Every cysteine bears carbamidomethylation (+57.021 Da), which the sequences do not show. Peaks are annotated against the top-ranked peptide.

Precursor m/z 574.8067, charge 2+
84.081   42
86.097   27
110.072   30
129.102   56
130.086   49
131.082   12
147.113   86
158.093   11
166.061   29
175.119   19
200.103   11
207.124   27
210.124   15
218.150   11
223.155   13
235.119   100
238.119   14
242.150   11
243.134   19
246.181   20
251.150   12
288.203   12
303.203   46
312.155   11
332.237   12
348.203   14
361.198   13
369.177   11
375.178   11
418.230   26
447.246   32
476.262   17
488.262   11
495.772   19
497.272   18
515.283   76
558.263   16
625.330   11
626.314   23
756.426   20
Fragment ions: y1 at 147.113 | y2 at 246.181 | y3 at 303.203 | y4 at 418.230 | y5 at 515.283 | y7 at 756.426 | y8++ at 447.246 | y9++ at 495.772 | y1-H2O at 129.102 | y1-NH3 at 130.086 | y6-NH3 at 626.314 | b3-H2O at 238.119 | b4-H2O at 375.178 | b5-H2O at 488.262 | a2 at 131.082 | internal PH-CO at 207.124 | internal HI-CO at 223.155 | internal PH at 235.119 | internal IQ at 242.150 | internal HI at 251.150 | internal PHI at 348.203 | internal PN(+0.98)GV at 369.177 | internal PHIQ at 476.262 | imm(K-NH3) at 84.081 | imm(L/I) at 86.097 | imm(H) at 110.072
ID: GTPHIQPN(+0.98)GVK
Confidence in the match: almost certain
Modifications: deamidation on N8; Formula: C50H81N15O16; Monoisotopic mass: 1147.5986 Da; Explained intensity: 80%; Bonds covered: 8 of 10; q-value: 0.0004; Precursor neutral mass: 1147.599 Da

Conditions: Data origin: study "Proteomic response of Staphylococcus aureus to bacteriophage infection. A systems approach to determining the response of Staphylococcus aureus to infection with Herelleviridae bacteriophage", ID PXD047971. Biological source: Staphylococcus aureus. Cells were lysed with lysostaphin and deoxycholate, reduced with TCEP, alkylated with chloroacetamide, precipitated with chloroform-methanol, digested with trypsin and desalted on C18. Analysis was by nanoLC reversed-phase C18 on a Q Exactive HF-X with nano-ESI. Experimental condition: strain: SA191REV (sequence type 239); material: cells; medium: LB. Digest: trypsin.